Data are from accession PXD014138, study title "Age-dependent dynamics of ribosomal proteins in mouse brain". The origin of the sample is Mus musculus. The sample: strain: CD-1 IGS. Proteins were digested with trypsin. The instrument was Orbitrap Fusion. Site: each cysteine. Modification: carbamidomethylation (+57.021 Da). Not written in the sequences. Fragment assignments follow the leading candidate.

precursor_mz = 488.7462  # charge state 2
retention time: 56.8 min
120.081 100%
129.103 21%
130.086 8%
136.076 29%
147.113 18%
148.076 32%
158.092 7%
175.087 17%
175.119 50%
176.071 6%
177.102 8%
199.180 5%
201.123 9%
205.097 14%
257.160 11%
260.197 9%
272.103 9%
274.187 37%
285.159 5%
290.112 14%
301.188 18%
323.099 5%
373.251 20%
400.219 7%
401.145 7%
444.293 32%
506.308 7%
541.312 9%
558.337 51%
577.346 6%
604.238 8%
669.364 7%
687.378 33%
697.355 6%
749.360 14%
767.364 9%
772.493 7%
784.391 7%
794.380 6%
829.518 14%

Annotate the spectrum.
imm(F) (120.081), a1+ (148.076), y1-NH3+ (158.092), y1+ (175.119), b1+ (176.071), y2-NH3+ (257.160), b2-H2O+ (272.103), y2+ (274.187), b2+ (290.112), y3+ (373.251), b3-H2O+ (401.145), y4+ (444.293), y5-NH3+ (541.312), y5+ (558.337), b5+ (604.238), y6-H2O+ (669.364), y6+ (687.378), y7-NH3+ (784.391)

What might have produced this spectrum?
[Formyl]-FNENAVVR
Probability correct: 90%
Could also be: none

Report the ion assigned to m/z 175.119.
Ion: y1+. m/z: 175.119. Corresponds to the last residue (R), charge 1+.

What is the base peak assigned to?
The signal at m/z 120.081 corresponds to imm(F), namely the immonium ion of phenylalanine.

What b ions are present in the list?
b1, b2 and b5.